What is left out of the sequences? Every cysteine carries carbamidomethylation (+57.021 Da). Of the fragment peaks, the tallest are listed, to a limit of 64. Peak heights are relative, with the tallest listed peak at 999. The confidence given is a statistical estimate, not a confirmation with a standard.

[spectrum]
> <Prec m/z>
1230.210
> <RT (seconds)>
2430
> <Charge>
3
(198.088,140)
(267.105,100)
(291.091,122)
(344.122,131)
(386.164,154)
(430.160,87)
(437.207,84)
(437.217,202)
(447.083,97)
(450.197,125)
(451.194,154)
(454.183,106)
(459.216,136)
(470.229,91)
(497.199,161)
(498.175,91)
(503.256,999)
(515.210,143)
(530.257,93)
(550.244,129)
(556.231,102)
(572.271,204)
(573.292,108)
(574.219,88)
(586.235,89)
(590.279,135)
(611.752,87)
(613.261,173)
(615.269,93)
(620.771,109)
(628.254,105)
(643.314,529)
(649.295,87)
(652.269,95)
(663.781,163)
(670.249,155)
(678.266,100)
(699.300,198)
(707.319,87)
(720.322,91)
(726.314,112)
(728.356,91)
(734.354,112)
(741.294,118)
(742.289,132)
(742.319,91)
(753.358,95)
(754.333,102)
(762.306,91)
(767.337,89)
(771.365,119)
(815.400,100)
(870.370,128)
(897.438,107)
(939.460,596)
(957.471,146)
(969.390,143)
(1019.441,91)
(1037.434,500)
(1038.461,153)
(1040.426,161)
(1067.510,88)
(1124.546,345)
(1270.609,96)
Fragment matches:
503.256	y5
939.460	y10-H3PO4
643.314	y7-H3PO4
1037.434	y10
1124.546	y12-H3PO4
572.271	y6-H3PO4
613.261	b5
670.249	y6
386.164	int QEQ
515.210	int QEQE
870.370	b7
450.197	b4
771.365	y8-H3PO4
741.294	y7
470.229	y10-H3PO4++
1019.441	y10-H2O
1067.510	y11-H3PO4
611.752	y12++
Peptide candidates: {"ASQYYQEQEQAAAAAAAASTQAQQGQPAQAS[Phospho]PSSGR": "90%"}
Modifications: phosphorylation on S31
Theoretical neutral mass: 3687.6187 Da
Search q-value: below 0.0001
From protein: Ubiquitin carboxyl-terminal hydrolase MINDY-2 (MINDY2, Q8NBR6)
Protein's organism: Homo sapiens
Stretches of unproven order: A1-Y4, Q6-E7, Q8-Q24, G25-Q26, P27-Q29, P32-R36

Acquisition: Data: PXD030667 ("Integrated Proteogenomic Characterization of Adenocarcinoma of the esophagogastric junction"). The origin of the sample is Homo sapiens. Protease: trypsin. Instrument of acquisition: autoflex.